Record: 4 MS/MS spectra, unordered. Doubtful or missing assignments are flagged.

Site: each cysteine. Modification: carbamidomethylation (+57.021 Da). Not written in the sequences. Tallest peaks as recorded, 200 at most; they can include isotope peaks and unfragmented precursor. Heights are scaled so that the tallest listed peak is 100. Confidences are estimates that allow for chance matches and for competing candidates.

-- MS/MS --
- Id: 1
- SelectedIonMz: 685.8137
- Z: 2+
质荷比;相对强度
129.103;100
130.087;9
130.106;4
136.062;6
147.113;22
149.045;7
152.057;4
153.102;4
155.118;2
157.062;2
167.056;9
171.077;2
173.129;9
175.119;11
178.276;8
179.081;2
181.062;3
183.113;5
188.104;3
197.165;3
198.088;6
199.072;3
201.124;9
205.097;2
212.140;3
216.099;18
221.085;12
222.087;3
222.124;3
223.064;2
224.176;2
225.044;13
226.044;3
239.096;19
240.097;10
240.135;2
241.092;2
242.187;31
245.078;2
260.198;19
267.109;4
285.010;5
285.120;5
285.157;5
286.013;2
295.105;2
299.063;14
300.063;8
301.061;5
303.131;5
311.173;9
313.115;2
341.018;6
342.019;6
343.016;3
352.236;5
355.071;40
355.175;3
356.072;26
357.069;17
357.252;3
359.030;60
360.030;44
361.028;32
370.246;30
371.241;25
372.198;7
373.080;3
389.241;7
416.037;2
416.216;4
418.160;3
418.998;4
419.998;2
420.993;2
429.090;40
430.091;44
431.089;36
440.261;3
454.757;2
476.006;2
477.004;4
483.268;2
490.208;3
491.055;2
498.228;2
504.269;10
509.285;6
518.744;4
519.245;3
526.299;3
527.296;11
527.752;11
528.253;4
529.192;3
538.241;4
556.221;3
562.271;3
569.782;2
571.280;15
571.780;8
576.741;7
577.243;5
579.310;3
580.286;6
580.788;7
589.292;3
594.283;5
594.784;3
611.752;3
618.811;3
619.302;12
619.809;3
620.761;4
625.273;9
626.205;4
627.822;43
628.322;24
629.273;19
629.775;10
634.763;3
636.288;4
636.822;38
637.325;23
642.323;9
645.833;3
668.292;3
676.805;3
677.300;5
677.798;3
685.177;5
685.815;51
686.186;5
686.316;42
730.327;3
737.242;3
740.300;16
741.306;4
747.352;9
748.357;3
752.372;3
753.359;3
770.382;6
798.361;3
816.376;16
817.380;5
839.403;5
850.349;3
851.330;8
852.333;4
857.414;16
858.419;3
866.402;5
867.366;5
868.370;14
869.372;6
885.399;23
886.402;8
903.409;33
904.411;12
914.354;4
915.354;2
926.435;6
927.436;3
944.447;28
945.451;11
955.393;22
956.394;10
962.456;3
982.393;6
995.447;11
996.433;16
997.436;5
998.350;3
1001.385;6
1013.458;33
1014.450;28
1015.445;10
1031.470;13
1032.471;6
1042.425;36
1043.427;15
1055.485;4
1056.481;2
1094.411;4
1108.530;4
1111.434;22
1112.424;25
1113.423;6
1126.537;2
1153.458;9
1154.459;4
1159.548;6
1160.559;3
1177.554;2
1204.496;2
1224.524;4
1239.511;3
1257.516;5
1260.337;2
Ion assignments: no ion series assigned
Peptide candidates: no reliable match

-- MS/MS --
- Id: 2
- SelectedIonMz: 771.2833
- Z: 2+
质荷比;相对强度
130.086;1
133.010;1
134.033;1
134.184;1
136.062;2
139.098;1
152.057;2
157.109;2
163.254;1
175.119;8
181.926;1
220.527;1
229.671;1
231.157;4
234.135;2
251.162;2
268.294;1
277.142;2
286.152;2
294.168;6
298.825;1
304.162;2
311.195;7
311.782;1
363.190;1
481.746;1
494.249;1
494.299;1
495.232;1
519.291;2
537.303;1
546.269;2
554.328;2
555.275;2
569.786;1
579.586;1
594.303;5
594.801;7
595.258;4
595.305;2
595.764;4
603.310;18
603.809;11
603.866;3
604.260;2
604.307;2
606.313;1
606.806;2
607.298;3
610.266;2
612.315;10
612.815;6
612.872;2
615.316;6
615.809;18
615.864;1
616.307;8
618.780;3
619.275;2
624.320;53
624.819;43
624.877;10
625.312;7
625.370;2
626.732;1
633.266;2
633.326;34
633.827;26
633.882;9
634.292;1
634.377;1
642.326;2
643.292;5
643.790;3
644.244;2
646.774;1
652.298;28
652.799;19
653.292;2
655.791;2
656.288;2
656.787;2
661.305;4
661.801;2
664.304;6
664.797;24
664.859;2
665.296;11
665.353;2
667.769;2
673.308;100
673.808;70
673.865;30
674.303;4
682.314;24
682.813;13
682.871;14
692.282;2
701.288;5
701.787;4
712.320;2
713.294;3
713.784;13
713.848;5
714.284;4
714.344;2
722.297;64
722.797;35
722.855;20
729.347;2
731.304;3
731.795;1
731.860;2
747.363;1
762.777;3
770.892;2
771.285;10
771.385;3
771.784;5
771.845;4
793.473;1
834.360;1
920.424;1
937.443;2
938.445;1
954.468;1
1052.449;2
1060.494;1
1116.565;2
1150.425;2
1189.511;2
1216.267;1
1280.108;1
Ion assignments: no ion series assigned
Peptide candidates: not identified

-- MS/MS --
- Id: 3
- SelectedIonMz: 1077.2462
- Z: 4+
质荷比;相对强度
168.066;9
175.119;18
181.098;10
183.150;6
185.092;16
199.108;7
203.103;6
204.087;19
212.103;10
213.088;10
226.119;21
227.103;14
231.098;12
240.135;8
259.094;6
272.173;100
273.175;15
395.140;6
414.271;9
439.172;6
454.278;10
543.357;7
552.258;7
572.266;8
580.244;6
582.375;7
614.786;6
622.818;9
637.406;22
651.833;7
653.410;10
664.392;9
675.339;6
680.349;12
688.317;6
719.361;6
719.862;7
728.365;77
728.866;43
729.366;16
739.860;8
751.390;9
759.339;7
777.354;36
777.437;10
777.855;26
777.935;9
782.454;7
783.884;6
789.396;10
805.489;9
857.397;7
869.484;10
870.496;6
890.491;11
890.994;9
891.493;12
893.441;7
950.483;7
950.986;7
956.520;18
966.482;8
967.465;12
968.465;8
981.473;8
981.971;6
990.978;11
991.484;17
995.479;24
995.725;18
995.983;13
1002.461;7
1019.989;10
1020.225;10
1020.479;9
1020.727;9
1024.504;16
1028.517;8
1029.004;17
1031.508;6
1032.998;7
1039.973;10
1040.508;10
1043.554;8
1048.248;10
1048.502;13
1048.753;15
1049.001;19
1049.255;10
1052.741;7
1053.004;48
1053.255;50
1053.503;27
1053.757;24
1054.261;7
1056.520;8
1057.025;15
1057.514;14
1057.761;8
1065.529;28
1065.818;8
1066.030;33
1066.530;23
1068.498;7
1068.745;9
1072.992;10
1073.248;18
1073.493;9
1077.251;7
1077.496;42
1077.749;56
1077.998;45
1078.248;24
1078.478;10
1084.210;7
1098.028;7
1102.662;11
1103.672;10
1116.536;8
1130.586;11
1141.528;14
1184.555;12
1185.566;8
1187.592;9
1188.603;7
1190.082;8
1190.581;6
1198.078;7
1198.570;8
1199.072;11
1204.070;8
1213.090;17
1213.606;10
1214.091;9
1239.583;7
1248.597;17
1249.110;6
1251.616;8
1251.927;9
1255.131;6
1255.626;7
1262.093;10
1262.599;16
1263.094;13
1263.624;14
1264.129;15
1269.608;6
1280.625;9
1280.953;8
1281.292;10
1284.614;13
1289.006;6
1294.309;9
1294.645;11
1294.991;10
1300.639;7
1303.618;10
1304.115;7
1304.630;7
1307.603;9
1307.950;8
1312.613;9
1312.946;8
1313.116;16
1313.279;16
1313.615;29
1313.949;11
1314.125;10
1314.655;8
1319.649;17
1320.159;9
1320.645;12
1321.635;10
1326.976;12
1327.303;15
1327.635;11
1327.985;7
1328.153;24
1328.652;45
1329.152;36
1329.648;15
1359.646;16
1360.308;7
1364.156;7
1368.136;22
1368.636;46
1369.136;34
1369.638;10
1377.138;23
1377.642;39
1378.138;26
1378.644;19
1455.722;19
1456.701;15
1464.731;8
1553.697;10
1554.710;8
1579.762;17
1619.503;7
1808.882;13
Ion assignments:
  175.119 y1 +R
  272.173 y2 +P
  439.172 y3 +S[+79.9663]
  552.258 y4 +L
  680.349 y5 +K
  751.390 y6 +A
  967.465 y8 +SE
  1141.528 y10 +SS
  614.786 y11++ +S
  1553.697 y16
  777.354 y16++
  1039.973 y21++
  1184.555 y33+++
  231.098 b2 +ET
  1464.731 b13
  1579.762 b14 +D
  1312.613 b23++
  1377.138 b24++ +E
  454.278 y4-H3PO4
  582.375 y5-H3PO4
  653.410 y6-H3PO4
  782.454 y7-H3PO4
  869.484 y8-H3PO4
  956.520 y9-H3PO4
  1043.554 y10-H3PO4
  1130.586 y11-H3PO4
  1187.592 y12-H3PO4
  622.818 y13-H3PO4++
  1455.722 y16-H3PO4
  728.365 y16-H3PO4++
  857.397 y18-H3PO4++
  990.978 y21-H3PO4++
  213.088 b2-H2O
  893.441 b8-H2O
  1065.529 b19-H3PO4++
  1204.070 b21-NH3++
  1239.583 b22-NH3++
  1263.624 b23-H3PO4++
  1303.618 b23-H2O++
  1328.153 b24-H3PO4++
  1368.136 b24-H2O++
  1368.636 b24-NH3++
  203.103 a2
  1052.741 precursor-H3PO4++++
  1072.992 precursor-NH3++++
  1077.251 precursor++++
  181.098 int TP-H2O
  199.108 int TP
  212.103 int PGG
  226.119 int PQ
  227.103 int PE
  259.094 int EE
  688.317 int PRS[+79.9663]PVA
  273.175 y2 isotope
  728.866 y16-H3PO4++ isotope
  729.366 y16-H3PO4++ 2nd isotope
  777.855 y16++ isotope
  870.496 y8-H3PO4 isotope
  968.465 y8 isotope
  991.484 y21-H3PO4++ isotope
  1066.030 b19-H3PO4++ isotope
  1066.530 b19-H3PO4++ 2nd isotope
  1073.248 precursor-NH3++++ isotope
  1073.493 precursor-NH3++++ 2nd isotope
  1188.603 y12-H3PO4 isotope
  1264.129 b23-H3PO4++ isotope
  1304.115 b23-H2O++ isotope
  1304.630 b23-H2O++ 2nd isotope
  1313.116 b23++ isotope
  1313.615 b23++ 2nd isotope
  1314.125 b23++ 3rd isotope
  1328.652 b24-H3PO4++ isotope
  1329.152 b24-H3PO4++ 2nd isotope
  1329.648 b24-H3PO4++ 3rd isotope
  1369.136 b24-NH3++ isotope
  1369.638 b24-NH3++ 2nd isotope
  1377.642 b24++ isotope
  1378.138 b24++ 2nd isotope
  1378.644 b24++ 3rd isotope
  1456.701 y16-H3PO4 isotope
  1554.710 y16 isotope
Peptide candidates: {"ETPQGELRPEVVEDEVPRS[+79.9663]PVAEEPGGGGSSSSEAKLS[+79.9663]PR": 0.95}

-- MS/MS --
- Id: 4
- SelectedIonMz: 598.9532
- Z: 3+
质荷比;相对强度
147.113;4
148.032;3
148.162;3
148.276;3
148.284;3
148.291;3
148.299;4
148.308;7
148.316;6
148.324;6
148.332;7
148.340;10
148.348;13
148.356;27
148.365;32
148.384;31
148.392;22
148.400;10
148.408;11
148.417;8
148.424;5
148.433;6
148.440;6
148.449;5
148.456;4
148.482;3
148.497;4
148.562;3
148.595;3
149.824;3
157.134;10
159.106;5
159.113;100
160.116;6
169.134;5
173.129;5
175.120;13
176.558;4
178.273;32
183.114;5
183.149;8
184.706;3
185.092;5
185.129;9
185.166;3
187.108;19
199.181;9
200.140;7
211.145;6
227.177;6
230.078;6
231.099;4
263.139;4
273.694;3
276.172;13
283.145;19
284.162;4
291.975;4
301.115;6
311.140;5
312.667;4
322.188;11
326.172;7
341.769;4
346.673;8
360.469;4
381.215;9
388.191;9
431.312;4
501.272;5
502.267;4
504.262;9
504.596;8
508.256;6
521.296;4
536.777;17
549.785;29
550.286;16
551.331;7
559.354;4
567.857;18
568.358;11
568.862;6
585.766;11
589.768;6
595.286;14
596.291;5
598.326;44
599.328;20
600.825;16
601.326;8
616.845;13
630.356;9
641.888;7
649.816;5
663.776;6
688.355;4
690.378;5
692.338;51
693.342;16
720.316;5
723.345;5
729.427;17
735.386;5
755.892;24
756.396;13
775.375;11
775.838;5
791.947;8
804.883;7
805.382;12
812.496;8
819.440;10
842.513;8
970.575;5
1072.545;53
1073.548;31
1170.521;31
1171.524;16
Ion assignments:
  175.120 y1 +R
  322.188 y2 +F
  508.256 y4 +GE
  595.286 y5 +S
  692.338 y6 +P
  346.673 y6++
  1170.521 y10
  585.766 y10++
  649.816 y11++ +K
  723.345 y12++ +F
  804.883 y13++ +Y
  187.108 b2 +SV
  775.375 y7-H3PO4
  388.191 y7-H3PO4++
  1072.545 y10-H3PO4
  536.777 y10-H3PO4++
  600.825 y11-H3PO4++
  755.892 y13-H3PO4++
  688.355 b13-H3PO4++
  159.113 a2
  160.116 a2 isotope
  596.291 y5 isotope
  601.326 y11-H3PO4++ isotope
  693.342 y6 isotope
  756.396 y13-H3PO4++ isotope
  805.382 y13++ isotope
  1073.548 y10-H3PO4 isotope
  1171.524 y10 isotope
Peptide candidates: {"SVYFKPSLT[+79.9663]PSGEFR": 0.95}

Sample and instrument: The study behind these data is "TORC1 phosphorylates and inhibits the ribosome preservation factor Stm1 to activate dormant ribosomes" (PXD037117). Species listed for the study: Saccharomyces cerevisiae and Homo sapiens. The data come from Orbitrap Fusion Lumos.